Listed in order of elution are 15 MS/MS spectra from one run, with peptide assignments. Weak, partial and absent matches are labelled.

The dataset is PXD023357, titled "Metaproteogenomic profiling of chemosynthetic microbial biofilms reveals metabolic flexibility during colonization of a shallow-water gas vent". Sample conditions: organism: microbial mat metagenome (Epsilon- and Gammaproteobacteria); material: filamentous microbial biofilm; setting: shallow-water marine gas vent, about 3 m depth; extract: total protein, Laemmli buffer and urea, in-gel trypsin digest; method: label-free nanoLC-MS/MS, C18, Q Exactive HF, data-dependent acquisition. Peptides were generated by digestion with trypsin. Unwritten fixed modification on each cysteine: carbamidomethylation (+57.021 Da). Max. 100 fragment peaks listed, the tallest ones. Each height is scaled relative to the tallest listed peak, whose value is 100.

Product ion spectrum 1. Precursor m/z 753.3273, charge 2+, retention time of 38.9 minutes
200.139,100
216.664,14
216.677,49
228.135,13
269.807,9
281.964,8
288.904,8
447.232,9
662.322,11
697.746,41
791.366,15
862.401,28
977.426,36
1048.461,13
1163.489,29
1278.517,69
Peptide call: NIDDADAENTGNTR
Chance of being right: 0.99
Annotated peaks: 200.139 a2+, 228.135 b2+, 447.232 y4+, 662.322 y6+, 791.366 y7+, 862.401 y8+, 977.426 y9+, 1048.461 y10+, 1163.489 y11+, 1278.517 y12+

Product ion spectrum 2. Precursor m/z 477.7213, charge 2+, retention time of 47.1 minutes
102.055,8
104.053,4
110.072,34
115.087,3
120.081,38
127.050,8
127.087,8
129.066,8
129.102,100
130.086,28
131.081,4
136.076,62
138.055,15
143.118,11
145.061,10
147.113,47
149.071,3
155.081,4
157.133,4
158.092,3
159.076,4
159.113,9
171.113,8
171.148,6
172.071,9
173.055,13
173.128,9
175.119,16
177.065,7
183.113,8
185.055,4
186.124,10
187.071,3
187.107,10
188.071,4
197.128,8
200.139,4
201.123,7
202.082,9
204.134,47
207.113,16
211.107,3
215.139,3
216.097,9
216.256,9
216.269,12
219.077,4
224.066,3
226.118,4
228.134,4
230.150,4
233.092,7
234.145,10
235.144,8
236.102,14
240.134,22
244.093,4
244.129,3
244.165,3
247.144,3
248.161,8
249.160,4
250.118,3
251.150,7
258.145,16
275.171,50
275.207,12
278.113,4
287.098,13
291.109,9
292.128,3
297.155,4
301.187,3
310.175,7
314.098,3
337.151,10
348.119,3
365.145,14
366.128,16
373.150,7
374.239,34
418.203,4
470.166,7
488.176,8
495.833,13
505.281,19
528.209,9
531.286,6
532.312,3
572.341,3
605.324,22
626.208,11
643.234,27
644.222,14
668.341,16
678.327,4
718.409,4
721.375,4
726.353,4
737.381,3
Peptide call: DGNYMVAGK
Chance of being right: 0.99
Annotated peaks: 104.053 imm. M, 129.102 y1-H2O+, 130.086 y1-NH3+, 136.076 imm. Y, 145.061 a2+, 147.113 y1+, 173.055 b2+, 186.124 y2-H2O+, 187.107 y2-NH3+, 204.134 y2+, 228.134 int(VAG), 258.145 y3-NH3+, 275.171 y3+, 287.098 b3+, 374.239 y4+, 505.281 y5+, 668.341 y6+

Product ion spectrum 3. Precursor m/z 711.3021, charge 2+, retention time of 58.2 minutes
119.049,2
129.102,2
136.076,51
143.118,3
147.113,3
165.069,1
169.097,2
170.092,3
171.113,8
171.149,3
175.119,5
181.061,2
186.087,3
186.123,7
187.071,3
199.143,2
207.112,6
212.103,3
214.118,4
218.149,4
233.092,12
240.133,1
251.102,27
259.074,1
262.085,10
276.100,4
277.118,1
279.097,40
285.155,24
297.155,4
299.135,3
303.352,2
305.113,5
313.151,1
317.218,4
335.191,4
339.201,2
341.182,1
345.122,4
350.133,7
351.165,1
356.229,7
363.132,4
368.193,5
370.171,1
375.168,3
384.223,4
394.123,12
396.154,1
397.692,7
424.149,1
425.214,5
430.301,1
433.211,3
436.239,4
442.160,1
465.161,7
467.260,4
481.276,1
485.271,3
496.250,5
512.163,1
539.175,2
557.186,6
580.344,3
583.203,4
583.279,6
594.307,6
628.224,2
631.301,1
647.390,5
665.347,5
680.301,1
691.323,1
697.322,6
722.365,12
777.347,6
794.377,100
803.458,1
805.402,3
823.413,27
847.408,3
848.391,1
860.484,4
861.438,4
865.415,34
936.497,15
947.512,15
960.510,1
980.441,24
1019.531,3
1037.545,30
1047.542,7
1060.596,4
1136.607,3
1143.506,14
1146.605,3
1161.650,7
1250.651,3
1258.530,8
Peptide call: YDYDAPNSASYR
Chance of being right: 0.99
Annotated peaks: 136.076 imm. Y, 169.097 int(AP), 175.119 y1+, 187.071 int(DA), 212.103 int(PN), 251.102 a2+, 279.097 b2+, 299.135 int(PNS), 350.133 int(YDA), 370.171 int(APNS), 394.123 int(DYD), 397.692 y7++, 424.149 b3-H2O+, 425.214 y3+, 433.211 y8++, 442.160 b3+, 465.161 int(DYDA), 496.250 y4+, 539.175 b4-H2O+, 557.186 b4+, 583.279 y5+, 628.224 b5+, 680.301 y6-NH3+, 697.322 y6+, 777.347 y7-NH3+, 794.377 y7+, 847.408 y8-H2O+, 848.391 y8-NH3+, 865.415 y8+, 980.441 y9+, 1143.506 y10+, 1258.530 y11+

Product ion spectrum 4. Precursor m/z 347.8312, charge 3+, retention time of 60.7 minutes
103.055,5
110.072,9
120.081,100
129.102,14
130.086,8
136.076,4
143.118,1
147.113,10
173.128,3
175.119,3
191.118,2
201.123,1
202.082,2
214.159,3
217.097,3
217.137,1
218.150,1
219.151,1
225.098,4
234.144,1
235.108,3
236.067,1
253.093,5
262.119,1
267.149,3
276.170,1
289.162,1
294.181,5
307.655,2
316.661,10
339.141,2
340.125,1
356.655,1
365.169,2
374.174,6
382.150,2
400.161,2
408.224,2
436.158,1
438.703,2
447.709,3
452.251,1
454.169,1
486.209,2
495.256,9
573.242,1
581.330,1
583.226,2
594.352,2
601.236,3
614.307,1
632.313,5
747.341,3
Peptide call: FFDHSNFK
Chance of being right: 0.99
Annotated peaks: 110.072 imm. H, 120.081 imm. F, 129.102 y1-H2O+, 130.086 y1-NH3+, 147.113 y1+, 202.082 int(SN), 225.098 int(HS), 253.093 int(DH), 262.119 int(NF), 267.149 a2+, 276.170 y2-H2O+, 294.181 y2+, 307.655 y5-H2O++, 316.661 y5++, 339.141 int(HSN), 340.125 int(DHS), 365.169 y6-H2O++, 374.174 y6++, 400.161 int(FDH), 408.224 y3+, 438.703 y7-H2O++, 447.709 y7++, 454.169 int(DHSN), 486.209 int(HSNF), 495.256 y4+, 614.307 y5-H2O+, 632.313 y5+, 747.341 y6+

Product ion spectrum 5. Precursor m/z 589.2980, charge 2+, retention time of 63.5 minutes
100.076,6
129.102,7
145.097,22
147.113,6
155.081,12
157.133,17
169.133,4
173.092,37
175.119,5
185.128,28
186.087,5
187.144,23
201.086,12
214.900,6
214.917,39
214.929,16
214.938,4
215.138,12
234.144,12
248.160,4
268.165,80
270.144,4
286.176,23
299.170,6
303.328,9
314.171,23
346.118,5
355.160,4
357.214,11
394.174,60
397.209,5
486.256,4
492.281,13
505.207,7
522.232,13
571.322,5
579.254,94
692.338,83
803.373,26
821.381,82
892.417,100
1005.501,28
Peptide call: ATIAELGQCSK
Chance of being right: 0.50
Other possibilities: ATLAELGQCSK (prob. 0.50)
Annotated peaks (best match): 129.102 y1-H2O+, 145.097 a2+, 147.113 y1+, 155.081 b2-H2O+, 157.133 int(IA-CO), 173.092 b2+, 185.128 int(IA), 186.087 int(GQ), 187.144 int(TI-CO), 201.086 int(AE), 215.138 int(TI), 234.144 y2+, 268.165 b3-H2O+, 286.176 b3+, 299.170 int(LGQ), 314.171 int(IAE), 346.118 int(GQC), 357.214 b4+, 394.174 y3+, 486.256 b5+, 505.207 y4-NH3+, 522.232 y4+, 579.254 y5+, 692.338 y6+, 803.373 y7-H2O+, 821.381 y7+, 892.417 y8+, 1005.501 y9+

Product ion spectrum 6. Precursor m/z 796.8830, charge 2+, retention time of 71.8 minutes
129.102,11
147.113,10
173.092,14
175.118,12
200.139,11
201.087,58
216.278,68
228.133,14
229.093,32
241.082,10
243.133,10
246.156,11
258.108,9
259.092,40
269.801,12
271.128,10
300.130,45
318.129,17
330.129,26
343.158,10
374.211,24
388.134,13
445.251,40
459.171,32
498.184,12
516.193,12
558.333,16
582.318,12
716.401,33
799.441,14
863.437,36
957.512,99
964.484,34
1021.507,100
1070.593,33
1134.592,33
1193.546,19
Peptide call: AEEELGTM[Oxidation]SAIAGAAR
Chance of being right: 0.99
Annotated peaks: 173.092 a2+, 175.118 y1+, 201.087 b2+, 241.082 int(EE-H2O), 243.133 int(EL), 246.156 y2+, 259.092 int(EE), 330.129 b3+, 374.211 y4+, 388.134 int(EEE), 445.251 y5+, 459.171 b4+, 558.333 y6+, 716.401 y8+, 799.441 y9-CH4SO+, 863.437 y9+, 957.512 y11-CH4SO+, 964.484 y10+, 1021.507 y11+, 1070.593 y12-CH4SO+, 1134.592 y12+

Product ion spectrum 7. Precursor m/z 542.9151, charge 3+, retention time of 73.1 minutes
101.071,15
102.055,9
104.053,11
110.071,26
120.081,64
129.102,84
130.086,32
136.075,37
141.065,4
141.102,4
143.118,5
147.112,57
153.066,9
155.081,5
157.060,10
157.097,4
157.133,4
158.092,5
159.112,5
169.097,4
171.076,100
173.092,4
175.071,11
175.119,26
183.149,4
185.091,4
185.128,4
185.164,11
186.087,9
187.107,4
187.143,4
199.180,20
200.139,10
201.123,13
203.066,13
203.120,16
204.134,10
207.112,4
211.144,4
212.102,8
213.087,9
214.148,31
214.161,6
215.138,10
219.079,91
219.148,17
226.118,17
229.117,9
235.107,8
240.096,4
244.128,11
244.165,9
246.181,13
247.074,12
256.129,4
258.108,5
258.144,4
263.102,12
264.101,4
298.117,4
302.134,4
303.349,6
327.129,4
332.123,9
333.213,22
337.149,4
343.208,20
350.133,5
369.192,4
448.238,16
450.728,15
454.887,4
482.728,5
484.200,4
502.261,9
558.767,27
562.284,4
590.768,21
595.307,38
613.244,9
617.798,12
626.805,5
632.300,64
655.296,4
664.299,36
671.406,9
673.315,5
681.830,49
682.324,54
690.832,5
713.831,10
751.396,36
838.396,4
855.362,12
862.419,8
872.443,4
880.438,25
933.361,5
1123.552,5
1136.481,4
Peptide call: DMQEDKEGVFDSVK
Chance of being right: 0.99
Annotated peaks: 101.071 imm. Q, 102.055 imm. E, 104.053 imm. M, 120.081 imm. F, 129.102 y1-H2O+, 130.086 y1-NH3+, 147.112 y1+, 219.079 a2+, 246.181 y2+, 247.074 b2+, 302.134 int(DSV), 332.123 int(FDS-H2O), 333.213 y3+, 350.133 int(FDS), 448.238 y4+, 562.284 y10++, 595.307 y5+, 617.798 y11-H2O++, 626.805 y11++, 681.830 y12-H2O++, 682.324 y12-NH3++, 690.832 y12++, 751.396 y7+, 880.438 y8+, 933.361 b8+, 1123.552 y10+

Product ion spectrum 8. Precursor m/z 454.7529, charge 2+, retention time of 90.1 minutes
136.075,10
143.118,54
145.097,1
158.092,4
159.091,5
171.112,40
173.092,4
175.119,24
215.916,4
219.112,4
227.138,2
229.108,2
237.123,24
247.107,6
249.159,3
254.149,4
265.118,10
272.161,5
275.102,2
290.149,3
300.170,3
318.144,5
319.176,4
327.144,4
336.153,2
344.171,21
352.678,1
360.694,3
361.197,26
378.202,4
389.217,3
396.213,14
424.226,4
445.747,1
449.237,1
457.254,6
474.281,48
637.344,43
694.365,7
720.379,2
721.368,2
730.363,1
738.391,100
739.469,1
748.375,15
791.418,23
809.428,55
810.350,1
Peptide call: VATYIWR
Chance of being right: 0.99
Annotated peaks: 136.075 imm. Y, 143.118 a2+, 145.097 int(AT-CO), 158.092 y1-NH3+, 159.091 imm. W, 171.112 b2+, 173.092 int(AT), 175.119 y1+, 237.123 int(TY-CO), 247.107 int(TY-H2O), 254.149 b3-H2O+, 265.118 int(TY), 272.161 b3+, 300.170 int(IW), 318.144 int(ATY-H2O), 319.176 y4++, 336.153 int(ATY), 344.171 y2-NH3+, 360.694 y5-H2O++, 361.197 y2+, 378.202 int(TYI), 396.213 y6-H2O++, 445.747 p-H2O++, 449.237 int(ATYI), 457.254 y3-NH3+, 474.281 y3+, 637.344 y4+, 720.379 y5-H2O+, 721.368 y5-NH3+, 738.391 y5+, 791.418 y6-H2O+, 809.428 y6+

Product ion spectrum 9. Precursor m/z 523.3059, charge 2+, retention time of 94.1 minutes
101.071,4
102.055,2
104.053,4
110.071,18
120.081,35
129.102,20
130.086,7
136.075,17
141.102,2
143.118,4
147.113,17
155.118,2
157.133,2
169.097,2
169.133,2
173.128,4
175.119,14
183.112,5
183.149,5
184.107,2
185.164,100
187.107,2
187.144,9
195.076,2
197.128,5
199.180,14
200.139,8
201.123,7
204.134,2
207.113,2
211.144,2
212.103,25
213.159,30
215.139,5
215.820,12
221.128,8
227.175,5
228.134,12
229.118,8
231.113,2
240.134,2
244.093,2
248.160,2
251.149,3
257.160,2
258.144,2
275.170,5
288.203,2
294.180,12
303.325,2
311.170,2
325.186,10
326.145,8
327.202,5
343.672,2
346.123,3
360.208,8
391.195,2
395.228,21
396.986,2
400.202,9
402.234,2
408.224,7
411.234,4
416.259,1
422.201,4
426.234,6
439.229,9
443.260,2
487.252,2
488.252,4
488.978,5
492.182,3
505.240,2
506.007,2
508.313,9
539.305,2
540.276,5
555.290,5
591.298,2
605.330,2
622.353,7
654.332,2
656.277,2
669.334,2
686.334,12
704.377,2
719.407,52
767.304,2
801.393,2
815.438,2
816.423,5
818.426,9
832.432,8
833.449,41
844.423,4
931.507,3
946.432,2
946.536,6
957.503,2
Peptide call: VINPNITFK
Chance of being right: 0.99
Annotated peaks: 120.081 imm. F, 129.102 y1-H2O+, 130.086 y1-NH3+, 147.113 y1+, 184.107 int(NP-CO), 185.164 a2+, 187.144 int(IT-CO), 197.128 int(IT-H2O), 200.139 int(IN-CO), 212.103 int(NP), 213.159 b2+, 215.139 int(IT), 228.134 int(IN), 294.180 y2+, 325.186 int(INP), 326.145 int(NPN), 327.202 b3+, 360.208 y6++, 395.228 y3+, 408.224 y7-H2O++, 426.234 int(PNIT), 439.229 int(INPN), 508.313 y4+, 605.330 y5-NH3+, 622.353 y5+, 719.407 y6+, 815.438 y7-H2O+, 816.423 y7-NH3+, 833.449 y7+, 946.536 y8+

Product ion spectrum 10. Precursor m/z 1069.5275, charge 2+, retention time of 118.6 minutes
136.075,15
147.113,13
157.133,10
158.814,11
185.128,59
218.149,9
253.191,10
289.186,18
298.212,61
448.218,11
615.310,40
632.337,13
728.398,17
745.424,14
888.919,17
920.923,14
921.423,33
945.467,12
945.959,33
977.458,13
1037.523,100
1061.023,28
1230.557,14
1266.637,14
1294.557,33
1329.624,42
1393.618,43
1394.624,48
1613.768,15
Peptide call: ALLYGNIVEEEEAM[Oxidation]RDAAK
Chance of being right: 0.90
Annotated peaks: 136.075 imm. Y, 147.113 y1+, 157.133 a2+, 185.128 b2+, 218.149 y2+, 289.186 y3+, 298.212 b3+, 448.218 int(LYGN), 615.310 b6-NH3+, 632.337 b6+, 728.398 b7-NH3+, 745.424 b7+, 888.919 y16-CH4SO++, 920.923 y16++, 945.467 y17-CH4SO++, 977.458 y17++, 1037.523 p-CH4SO++, 1061.023 p-NH3++, 1230.557 y11-CH4SO+, 1294.557 y11+, 1329.624 y12-CH4SO+, 1393.618 y12+, 1394.624 y12+ 13C, 1613.768 y15-CH4SO+

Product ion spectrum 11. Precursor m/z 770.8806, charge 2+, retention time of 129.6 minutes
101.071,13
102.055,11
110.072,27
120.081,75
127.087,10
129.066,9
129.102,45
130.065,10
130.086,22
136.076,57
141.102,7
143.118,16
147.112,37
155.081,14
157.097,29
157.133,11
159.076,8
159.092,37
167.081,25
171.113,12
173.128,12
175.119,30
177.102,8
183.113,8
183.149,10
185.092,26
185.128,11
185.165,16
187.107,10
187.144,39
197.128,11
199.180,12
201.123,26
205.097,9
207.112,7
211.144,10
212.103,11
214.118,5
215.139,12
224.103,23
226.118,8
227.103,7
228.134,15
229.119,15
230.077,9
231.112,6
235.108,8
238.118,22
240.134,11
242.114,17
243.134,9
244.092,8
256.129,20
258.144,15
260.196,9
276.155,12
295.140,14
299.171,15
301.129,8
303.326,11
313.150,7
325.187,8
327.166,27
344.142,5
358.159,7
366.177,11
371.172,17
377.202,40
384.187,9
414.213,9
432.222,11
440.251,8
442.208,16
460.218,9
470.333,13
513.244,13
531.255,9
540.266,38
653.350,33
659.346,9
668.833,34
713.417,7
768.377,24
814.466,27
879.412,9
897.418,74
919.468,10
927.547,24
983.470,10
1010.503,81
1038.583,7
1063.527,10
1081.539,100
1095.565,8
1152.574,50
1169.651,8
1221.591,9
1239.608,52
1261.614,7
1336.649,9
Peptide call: FGPSAALEDLYTEK
Chance of being right: 0.99
Annotated peaks: 102.055 imm. E, 120.081 imm. F, 127.087 int(GP-CO), 129.102 y1-H2O+, 130.086 y1-NH3+, 136.076 imm. Y, 147.112 y1+, 155.081 int(GP), 157.097 int(PS-CO), 157.133 int(AL-CO), 159.076 int(SA), 167.081 int(PS-H2O), 177.102 a2+, 185.092 int(PS), 185.128 int(AL), 201.123 int(DL-CO), 205.097 b2+, 215.139 int(LE-CO), 224.103 int(GPS-H2O), 229.119 int(DL), 238.118 int(PSA-H2O), 242.114 int(GPS), 243.134 int(LE), 256.129 int(PSA), 258.144 y2-H2O+, 276.155 y2+, 313.150 int(GPSA), 327.166 int(PSAA), 358.159 int(LED), 371.172 b4-H2O+, 377.202 y3+, 432.222 a5+, 440.251 int(PSAAL), 442.208 b5-H2O+, 460.218 b5+, 513.244 b6-H2O+, 531.255 b6+, 540.266 y4+, 653.350 y5+, 668.833 y12++, 768.377 y6+, 879.412 y7-H2O+, 897.418 y7+, 1010.503 y8+, 1063.527 y9-H2O+, 1081.539 y9+, 1152.574 y10+, 1221.591 y11-H2O+, 1239.608 y11+, 1336.649 y12+

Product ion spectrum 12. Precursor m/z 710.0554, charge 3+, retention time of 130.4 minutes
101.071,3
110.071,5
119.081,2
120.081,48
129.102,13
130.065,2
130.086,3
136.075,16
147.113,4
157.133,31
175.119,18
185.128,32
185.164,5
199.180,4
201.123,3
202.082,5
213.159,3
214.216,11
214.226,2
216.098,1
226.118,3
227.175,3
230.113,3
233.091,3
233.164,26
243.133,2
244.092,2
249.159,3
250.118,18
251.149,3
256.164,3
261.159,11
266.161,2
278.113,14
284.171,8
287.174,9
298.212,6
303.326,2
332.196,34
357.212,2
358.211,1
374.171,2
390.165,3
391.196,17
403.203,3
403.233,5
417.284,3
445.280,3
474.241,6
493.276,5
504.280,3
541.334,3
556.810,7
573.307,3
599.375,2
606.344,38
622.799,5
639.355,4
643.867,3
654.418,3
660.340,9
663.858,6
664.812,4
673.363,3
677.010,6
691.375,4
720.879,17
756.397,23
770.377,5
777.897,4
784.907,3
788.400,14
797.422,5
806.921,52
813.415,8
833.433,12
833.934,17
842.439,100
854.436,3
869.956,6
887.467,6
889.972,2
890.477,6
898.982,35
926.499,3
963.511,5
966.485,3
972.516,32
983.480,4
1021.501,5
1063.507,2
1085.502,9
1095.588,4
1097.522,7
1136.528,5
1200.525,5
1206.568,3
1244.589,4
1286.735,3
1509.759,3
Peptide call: AIFIATANDVGQISAPLRDR
Chance of being right: 0.99
Annotated peaks: 101.071 imm. Q, 120.081 imm. F, 157.133 a2+, 175.119 y1+, 185.128 b2+, 201.123 int(IS), 233.164 int(IF-CO), 261.159 int(IF), 332.196 b3+, 357.212 int(IATA), 417.284 a4+, 445.280 b4+, 556.810 y10++, 606.344 y11++, 639.355 y5-NH3+, 663.858 y12++, 720.879 y13++, 756.397 y14++, 797.422 y7-NH3+, 806.921 y15++, 833.433 y16-H2O++, 833.934 y16-NH3++, 842.439 y16++, 889.972 y17-H2O++, 898.982 y17++, 963.511 y18-H2O++, 972.516 y18++, 1095.588 y10-NH3+

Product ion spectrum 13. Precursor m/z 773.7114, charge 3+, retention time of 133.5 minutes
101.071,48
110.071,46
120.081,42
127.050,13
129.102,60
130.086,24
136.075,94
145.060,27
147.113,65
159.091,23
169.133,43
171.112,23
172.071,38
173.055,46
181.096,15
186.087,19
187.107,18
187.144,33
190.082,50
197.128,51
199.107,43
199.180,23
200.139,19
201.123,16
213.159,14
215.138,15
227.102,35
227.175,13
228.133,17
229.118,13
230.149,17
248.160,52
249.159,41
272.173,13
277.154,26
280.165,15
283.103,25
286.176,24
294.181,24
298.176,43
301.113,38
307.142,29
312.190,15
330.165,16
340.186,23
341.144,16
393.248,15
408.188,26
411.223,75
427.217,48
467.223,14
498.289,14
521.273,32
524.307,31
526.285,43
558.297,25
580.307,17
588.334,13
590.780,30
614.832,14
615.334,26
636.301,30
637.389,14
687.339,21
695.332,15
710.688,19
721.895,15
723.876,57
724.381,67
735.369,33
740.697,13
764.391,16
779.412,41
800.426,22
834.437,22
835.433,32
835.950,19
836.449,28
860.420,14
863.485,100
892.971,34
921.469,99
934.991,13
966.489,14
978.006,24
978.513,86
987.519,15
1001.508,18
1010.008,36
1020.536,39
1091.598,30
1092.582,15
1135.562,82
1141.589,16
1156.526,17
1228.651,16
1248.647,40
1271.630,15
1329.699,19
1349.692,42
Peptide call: DGQSM[Oxidation]NLDLTHLDPEIIYTK
Chance of being right: 0.99
Annotated peaks: 101.071 imm. Q, 110.071 imm. H, 129.102 y1-H2O+, 130.086 y1-NH3+, 136.075 imm. Y, 145.060 a2+, 147.113 y1+, 173.055 b2+, 230.149 y2-H2O+, 248.160 y2+, 283.103 b3-H2O+, 301.113 b3+, 330.165 int(DLT), 340.186 int(PEI), 411.223 y3+, 467.223 int(DLTH), 524.307 y4+, 614.832 y10++, 637.389 y5+, 721.895 y12++, 779.412 y13++, 835.950 y14++, 836.449 y14++ 13C, 863.485 y7+, 892.971 y15++, 966.489 y16++, 978.006 y17-CH4SO++, 978.513 y8+, 1010.008 y17++, 1091.598 y9+, 1228.651 y10+, 1329.699 y11+
Probably mixed in: VPTIDVSVVDLTCK [z=2] - 197.128 b2+, 298.176 b3+, 307.142 y2+, 408.188 y3+, 521.273 y4+, 526.285 b5+, 636.301 y5+, 735.369 y6+, 834.437 y7+, 921.469 y8+, 1020.536 y9+, 1135.562 y10+, 1248.647 y11+, 1349.692 y12+

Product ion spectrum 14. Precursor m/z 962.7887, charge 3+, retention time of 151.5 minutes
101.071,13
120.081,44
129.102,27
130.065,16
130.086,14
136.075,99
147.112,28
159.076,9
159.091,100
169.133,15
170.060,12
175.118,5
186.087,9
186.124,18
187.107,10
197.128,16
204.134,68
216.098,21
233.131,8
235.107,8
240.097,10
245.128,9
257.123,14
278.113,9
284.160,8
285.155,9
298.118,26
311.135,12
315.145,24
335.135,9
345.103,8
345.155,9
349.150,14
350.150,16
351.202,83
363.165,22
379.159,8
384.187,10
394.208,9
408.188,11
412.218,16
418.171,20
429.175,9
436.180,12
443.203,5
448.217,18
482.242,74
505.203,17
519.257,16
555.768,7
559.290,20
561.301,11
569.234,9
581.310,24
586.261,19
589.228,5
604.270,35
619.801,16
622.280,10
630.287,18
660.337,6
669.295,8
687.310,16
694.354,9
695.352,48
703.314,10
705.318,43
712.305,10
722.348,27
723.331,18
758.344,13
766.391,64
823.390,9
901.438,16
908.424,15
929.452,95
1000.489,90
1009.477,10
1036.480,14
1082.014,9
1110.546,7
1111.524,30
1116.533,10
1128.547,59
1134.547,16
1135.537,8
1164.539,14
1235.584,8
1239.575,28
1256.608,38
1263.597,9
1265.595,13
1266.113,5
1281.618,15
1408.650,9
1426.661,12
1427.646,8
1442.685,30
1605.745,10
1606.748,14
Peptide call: GGYGTSVTPVSQFYWQQAYANVMFGK
Chance of being right: 0.99
Annotated peaks: 101.071 imm. Q, 120.081 imm. F, 129.102 y1-H2O+, 130.086 y1-NH3+, 136.075 imm. Y, 147.112 y1+, 159.076 int(GT), 159.091 imm. W, 169.133 int(PV-CO), 186.087 int(AN), 186.124 y2-H2O+, 187.107 y2-NH3+, 197.128 int(PV), 204.134 y2+, 216.098 int(SQ), 235.107 int(AY), 257.123 int(QQ), 278.113 b3+, 284.160 int(PVS), 285.155 int(ANV), 315.145 int(WQ), 335.135 b4+, 345.155 int(SQF-H2O), 349.150 int(YAN), 350.150 int(YW), 351.202 y3+, 363.165 int(SQF), 379.159 int(GYGT), 408.188 a5+, 412.218 int(PVSQ), 418.171 b5-H2O+, 436.180 b5+, 443.203 int(WQQ), 448.217 int(YANV), 482.242 y4+, 505.203 b6-H2O+, 559.290 int(PVSQF), 581.310 y5+, 604.270 b7-H2O+, 622.280 b7+, 695.352 y6+, 705.318 b8-H2O+, 722.348 int(PVSQFY), 723.331 b8+, 766.391 y7+, 901.438 b10-H2O+, 929.452 y8+, 1000.489 y9+, 1111.524 y10-NH3+, 1116.533 b12-H2O+, 1128.547 y10+, 1134.547 b12+, 1239.575 y11-NH3+, 1256.608 y11+, 1263.597 b13-H2O+, 1281.618 b13+, 1426.661 b14-H2O+, 1427.646 b14-NH3+, 1442.685 y12+, 1605.745 y13+, 1606.748 y13+ 13C

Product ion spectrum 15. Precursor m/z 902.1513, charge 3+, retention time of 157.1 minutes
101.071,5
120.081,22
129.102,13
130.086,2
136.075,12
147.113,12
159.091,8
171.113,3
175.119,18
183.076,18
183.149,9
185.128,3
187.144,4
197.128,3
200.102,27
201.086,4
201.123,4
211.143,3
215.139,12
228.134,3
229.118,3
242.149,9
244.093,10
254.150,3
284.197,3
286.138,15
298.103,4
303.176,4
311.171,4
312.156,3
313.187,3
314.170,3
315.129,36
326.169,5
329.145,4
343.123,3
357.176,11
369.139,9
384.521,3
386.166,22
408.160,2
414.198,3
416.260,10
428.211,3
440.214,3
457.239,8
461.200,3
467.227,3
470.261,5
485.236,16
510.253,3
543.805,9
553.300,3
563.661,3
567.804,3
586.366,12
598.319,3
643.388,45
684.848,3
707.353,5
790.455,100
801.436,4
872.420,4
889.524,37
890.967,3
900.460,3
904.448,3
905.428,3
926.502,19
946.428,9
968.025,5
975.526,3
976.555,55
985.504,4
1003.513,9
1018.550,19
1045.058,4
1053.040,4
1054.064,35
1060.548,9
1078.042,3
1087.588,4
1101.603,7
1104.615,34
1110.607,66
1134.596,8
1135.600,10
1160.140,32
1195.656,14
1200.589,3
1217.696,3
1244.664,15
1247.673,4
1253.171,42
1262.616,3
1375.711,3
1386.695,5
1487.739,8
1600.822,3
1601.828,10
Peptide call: AQDAVLATRPFSETLQSVFGGLIQR
Chance of being right: 0.99
Annotated peaks: 101.071 imm. Q, 120.081 imm. F, 171.113 int(AV), 175.119 y1+, 183.076 b2-NH3+, 185.128 int(LA), 187.144 int(TL-CO), 197.128 int(TL-H2O), 200.102 b2+, 215.139 int(TL), 228.134 int(GGL), 242.149 int(LQ), 244.093 int(QD), 284.197 int(AVL), 286.138 int(DAV), 298.103 b3-NH3+, 303.176 y2+, 315.129 b3+, 369.139 b4-NH3+, 386.166 b4+, 414.198 int(QDAV), 416.260 y3+, 457.239 a5+, 461.200 int(PFSE), 467.227 b5-H2O+, 485.236 b5+, 543.805 y10-H2O++, 586.366 y5+, 598.319 b6+, 643.388 y6+, 684.848 b13-H2O++, 790.455 y7+, 889.524 y8+, 926.502 b9+, 968.025 y17++, 976.555 y9+, 1018.550 y18++, 1045.058 y19-H2O++, 1054.064 y19++, 1087.588 y10-NH3+, 1101.603 y20-H2O++, 1104.615 y10+, 1110.607 y20++, 1160.140 y21++, 1195.656 y22++, 1217.696 y11+, 1244.664 y23-NH3++, 1253.171 y23++, 1386.695 b13+, 1487.739 b14+, 1600.822 b15+